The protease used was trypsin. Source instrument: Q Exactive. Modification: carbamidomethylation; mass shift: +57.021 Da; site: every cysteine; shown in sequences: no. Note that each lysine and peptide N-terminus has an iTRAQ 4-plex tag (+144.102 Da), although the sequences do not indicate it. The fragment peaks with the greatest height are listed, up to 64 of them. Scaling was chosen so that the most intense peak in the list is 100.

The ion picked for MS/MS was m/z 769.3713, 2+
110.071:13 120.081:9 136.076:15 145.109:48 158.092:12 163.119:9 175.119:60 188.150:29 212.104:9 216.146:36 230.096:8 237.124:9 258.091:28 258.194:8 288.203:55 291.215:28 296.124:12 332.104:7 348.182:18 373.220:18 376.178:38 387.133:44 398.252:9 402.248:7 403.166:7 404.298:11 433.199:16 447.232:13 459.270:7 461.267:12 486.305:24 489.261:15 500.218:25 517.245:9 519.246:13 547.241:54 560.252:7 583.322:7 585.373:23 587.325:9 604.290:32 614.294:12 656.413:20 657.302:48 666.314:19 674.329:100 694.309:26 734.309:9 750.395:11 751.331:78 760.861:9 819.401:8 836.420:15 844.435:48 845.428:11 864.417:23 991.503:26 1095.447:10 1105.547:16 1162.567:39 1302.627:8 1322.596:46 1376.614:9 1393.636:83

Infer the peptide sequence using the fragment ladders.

From precursor m/z 769.3713 and charge 2+, the neutral mass comes to 1536.728 Da.

In the y series, reading runs from the C-terminus and begins at water plus a proton (19.018):
y1 175.119: +156.101 = R
y2 288.203: +113.084 = L/I
y? 674.329: +386.126 = a gap of unknown composition
y? 844.435: +170.106 = a gap, perhaps A + V, or G + L/I
y? 991.503: +147.068 = F
y? 1105.547: +114.044 = N
y? 1162.567: +57.020 = G
y? 1322.596: +160.029 = C(+57.02)
Intact peptide (MH+) less the final y ion: 215.14 = A with the terminal +144.10

The b series goes from the N-terminus, and its starting value is a proton (1.007):
b1 216.146: +215.139 = A with the terminal +144.10
b2 376.178: +160.032 = C(+57.02)
b3 433.199: +57.021 = G
b4 547.241: +114.042 = N
b5 694.309: +147.068 = F
b6 751.331: +57.022 = G
b7 864.417: +113.086 = L/I

Result: ACGNFGL<386.126>LR, incomplete where a mass is shown. Each L may be isoleucine.

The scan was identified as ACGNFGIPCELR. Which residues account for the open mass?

386.126 Da is PC[Carbamidomethyl]E, whose residues add up to 386.126.
The whole peptide comes to 1536.730 Da, against 1536.728 measured.

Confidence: 0.99
Interpreted peaks: imm F (120.081); intact tag (145.109); y1-17 (158.092); y1 (175.119); a1 (188.150); b1 (216.146); int PC-28 (230.096); int PC (258.091); y2 (288.203); int CGN (332.104); a2 (348.182); b2 (376.178); int PCE (387.133); int CEL (403.166); b3 (433.199); int IPCE (500.218); a4 (519.246); b4 (547.241); y4-17 (560.252); y5-17 (657.302); a5 (666.314); y5 (674.329); b5 (694.309); b6-17 (734.309); b6 (751.331); parent-17^2+ (760.861); a7 (836.420); y7 (844.435); b7 (864.417); y8 (991.503); y9 (1105.547); y10 (1162.567); y11 (1322.596)